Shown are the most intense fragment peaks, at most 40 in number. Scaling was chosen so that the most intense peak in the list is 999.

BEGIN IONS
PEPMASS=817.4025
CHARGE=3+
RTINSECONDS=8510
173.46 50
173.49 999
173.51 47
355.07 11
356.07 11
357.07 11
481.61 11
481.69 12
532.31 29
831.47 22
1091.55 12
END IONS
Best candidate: AAEGGLASPEFSELC[Carboxymethyl]VWLGSQIK
P(correct): 0.60
Precursor neutral mass: 2449.186 Da
Fragment assignments: 532.31 = y5, 831.47 = y7, 1091.55 = y9

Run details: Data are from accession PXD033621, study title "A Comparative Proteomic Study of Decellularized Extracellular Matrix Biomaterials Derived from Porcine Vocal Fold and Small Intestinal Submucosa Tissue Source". The sample under study is from Sus scrofa. Sample details: material: vocal fold; treatment: decellularized. Proteolysis: trypsin. MS/MS acquired on Orbitrap Fusion.